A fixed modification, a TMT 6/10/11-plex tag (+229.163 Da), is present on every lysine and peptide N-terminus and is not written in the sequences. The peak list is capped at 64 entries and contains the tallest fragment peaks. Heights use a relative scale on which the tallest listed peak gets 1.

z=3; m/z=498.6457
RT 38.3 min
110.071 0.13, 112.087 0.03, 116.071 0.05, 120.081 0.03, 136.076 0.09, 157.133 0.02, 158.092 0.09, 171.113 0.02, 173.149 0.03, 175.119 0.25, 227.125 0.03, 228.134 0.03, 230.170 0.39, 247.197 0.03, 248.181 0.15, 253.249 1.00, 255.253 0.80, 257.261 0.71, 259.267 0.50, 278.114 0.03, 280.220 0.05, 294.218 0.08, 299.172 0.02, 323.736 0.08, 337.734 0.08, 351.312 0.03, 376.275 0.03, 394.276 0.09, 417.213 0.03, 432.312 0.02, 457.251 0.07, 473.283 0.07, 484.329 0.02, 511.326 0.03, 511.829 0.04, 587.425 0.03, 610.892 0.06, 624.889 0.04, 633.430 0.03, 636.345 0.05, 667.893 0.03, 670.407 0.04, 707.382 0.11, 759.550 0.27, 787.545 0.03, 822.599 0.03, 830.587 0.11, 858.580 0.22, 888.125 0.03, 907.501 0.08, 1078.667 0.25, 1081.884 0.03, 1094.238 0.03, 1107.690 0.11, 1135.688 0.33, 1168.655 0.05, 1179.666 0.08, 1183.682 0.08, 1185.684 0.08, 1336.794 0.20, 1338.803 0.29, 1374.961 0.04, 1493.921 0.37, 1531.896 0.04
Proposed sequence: KSLAYGGLAR
Probability: 0.99
Modifications: only the fixed ones | Molecular formula: C62[13C]8H118N16[15N]2O17 | Calculated monoisotopic mass: 1492.9131 Da | Precursor mass error: +1.4 ppm | Matched intensity: 40%
Interpreted peaks:
110.071 0.13 "?", 112.087 0.03 "imm. R-NH3", 116.071 0.05 "?", 120.081 0.03 "?", 136.076 0.09 "imm. Y", 157.133 0.02 "?", 158.092 0.09 "y1-NH3", 171.113 0.02 "?", 173.149 0.03 "?", 175.119 0.25 "y1", 227.125 0.03 "?", 228.134 0.03 "int. GGL", 230.170 0.39 "tag ion", 247.197 0.03 "?", 248.181 0.15 "?", 253.249 1.00 "?", 255.253 0.80 "?", 257.261 0.71 "?", 259.267 0.50 "?", 278.114 0.03 "int. YGG", 280.220 0.05 "?", 294.218 0.08 "b1++", 299.172 0.02 "int. GGLA", 323.736 0.08 "?", 337.734 0.08 "b2++", 351.312 0.03 "?", 376.275 0.03 "?", 394.276 0.09 "b3++", 417.213 0.03 "?", 432.312 0.02 "?", 457.251 0.07 "?", 473.283 0.07 "y5", 484.329 0.02 "?", 511.326 0.03 "b5++", 511.829 0.04 "?", 587.425 0.03 "b1", 610.892 0.06 "?", 624.889 0.04 "b8++", 633.430 0.03 "?", 636.345 0.05 "y6", 667.893 0.03 "?", 670.407 0.04 "?", 707.382 0.11 "y7", 759.550 0.27 "a3", 787.545 0.03 "b3", 822.599 0.03 "?", 830.587 0.11 "a4", 858.580 0.22 "b4", 888.125 0.03 "?", 907.501 0.08 "y9", 1078.667 0.25 "b6", 1081.884 0.03 "?", 1094.238 0.03 "?", 1107.690 0.11 "a7", 1135.688 0.33 "b7", 1168.655 0.05 "?", 1179.666 0.08 "?", 1183.682 0.08 "?", 1185.684 0.08 "?", 1336.794 0.20 "?", 1338.803 0.29 "?", 1374.961 0.04 "?", 1493.921 0.37 "precursor", 1531.896 0.04 "?"

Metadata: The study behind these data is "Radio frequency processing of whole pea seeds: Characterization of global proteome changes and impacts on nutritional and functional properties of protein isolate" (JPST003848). Taxonomy: Lathyrus oleraceus subsp. oleraceus. Sample conditions: material: seed protein isolate. Proteolytic enzyme: trypsin. The data come from Q Exactive.